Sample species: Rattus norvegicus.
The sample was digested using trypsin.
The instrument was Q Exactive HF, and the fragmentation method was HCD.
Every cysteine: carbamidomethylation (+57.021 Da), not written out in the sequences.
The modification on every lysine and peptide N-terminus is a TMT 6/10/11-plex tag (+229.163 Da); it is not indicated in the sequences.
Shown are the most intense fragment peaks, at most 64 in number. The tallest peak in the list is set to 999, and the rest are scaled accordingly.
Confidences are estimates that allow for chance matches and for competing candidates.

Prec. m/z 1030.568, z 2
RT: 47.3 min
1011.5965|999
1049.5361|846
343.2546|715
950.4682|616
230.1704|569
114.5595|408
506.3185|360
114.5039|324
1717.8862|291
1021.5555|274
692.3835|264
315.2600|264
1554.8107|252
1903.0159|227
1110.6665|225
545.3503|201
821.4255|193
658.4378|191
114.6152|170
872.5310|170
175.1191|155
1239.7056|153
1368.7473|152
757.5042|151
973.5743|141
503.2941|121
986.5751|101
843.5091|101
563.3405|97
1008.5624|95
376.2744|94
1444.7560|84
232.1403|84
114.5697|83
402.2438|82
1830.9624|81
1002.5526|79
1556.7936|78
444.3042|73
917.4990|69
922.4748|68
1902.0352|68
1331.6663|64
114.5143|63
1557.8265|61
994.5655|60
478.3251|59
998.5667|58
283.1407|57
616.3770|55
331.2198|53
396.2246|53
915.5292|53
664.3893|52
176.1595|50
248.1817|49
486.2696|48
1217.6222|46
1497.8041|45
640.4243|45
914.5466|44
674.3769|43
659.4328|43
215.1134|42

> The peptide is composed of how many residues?
18 residues in total.

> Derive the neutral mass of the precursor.
M = (m/z − 1.00728) × 2 = 2059.121 Da.

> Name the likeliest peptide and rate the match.
LYGEEEVPAGGIITGIGR
Estimated confidence: 0.99

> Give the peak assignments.
175.1191 (y1), 215.1134 (y2-NH3), 230.1704 (cleaved tag), 232.1403 (y2), 283.1407 (PAGG internal), 315.2600 (a1), 343.2546 (b1), 396.2246 (PAGGI internal), 402.2438 (y4), 478.3251 (a2), 486.2696 (y5-NH3), 503.2941 (y5), 506.3185 (b2), 563.3405 (b3), 616.3770 (y6), 664.3893 (a4), 674.3769 (b4-H2O), 692.3835 (b4), 821.4255 (b5), 843.5091 (y9), 914.5466 (y10), 922.4748 (a6), 950.4682 (b6), 994.5655 (y11-NH3), 1011.5965 (y11), 1021.5555 (prec-H2O++), 1049.5361 (b7), 1110.6665 (y12), 1217.6222 (b9), 1239.7056 (y13), 1331.6663 (b11), 1368.7473 (y14), 1444.7560 (b12), 1497.8041 (y15), 1554.8107 (y16), 1557.8265 (b13), 1717.8862 (y17)

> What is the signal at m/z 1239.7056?
The annotation at m/z 1239.7056 is y13, which stands for the last 13 residues (EVPAGGIITGIGR), charge 1+.

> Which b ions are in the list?
b1, b2, b3, b4, b5, b6, b7, b9, b11, b12 and b13.